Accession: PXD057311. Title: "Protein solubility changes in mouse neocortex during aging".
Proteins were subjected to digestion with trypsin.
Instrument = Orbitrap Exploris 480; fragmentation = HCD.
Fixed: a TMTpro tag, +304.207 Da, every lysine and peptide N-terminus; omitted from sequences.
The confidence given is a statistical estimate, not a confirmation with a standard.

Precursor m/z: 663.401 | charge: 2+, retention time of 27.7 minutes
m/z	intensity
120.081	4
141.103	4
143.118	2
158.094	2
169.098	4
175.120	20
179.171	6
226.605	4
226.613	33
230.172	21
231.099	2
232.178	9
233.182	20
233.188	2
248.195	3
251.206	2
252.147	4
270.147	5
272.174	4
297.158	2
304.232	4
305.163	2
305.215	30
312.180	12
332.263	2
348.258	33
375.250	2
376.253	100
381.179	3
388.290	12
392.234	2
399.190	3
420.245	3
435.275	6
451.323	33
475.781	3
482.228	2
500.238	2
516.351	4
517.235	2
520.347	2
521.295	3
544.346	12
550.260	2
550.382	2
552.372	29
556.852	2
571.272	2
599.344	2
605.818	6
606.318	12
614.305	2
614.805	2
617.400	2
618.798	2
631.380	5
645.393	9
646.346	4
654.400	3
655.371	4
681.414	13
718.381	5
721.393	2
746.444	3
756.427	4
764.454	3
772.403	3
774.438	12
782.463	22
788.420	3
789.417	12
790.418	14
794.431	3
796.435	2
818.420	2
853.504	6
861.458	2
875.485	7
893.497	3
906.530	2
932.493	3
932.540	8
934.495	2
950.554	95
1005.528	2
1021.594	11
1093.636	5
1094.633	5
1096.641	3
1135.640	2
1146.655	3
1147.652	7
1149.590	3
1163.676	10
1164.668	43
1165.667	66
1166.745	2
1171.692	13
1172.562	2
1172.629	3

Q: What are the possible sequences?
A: APATETK (confidence 99%)

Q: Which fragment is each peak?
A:
y1: 451.323
y2: 552.372
y3: 681.414
y4: 782.463
y5: 853.504
y6: 950.554
y6++: 475.781
b1: 376.253
b3: 544.346
b4: 645.393
b5: 774.438
b6: 875.485
y4-H2O: 764.454
y6-H2O: 932.540
b5-H2O: 756.427
a1: 348.258
a3: 516.351
a4: 617.400
a5: 746.444
p-H2O++: 654.400
int(PA-CO): 141.103
int(PA): 169.098
int(TE): 231.099
int(PAT): 270.147
int(PATE): 399.190
int(PATET): 500.238
whole tag: 305.215

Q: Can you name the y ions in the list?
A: y1, y2, y3, y4, y5 and y6.

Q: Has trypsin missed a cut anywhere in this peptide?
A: None present.

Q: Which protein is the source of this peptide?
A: Protein ELFN1 (Elfn1, Q8C8T7), residues 663 to 669.

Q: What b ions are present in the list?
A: b1, b3, b4, b5 and b6.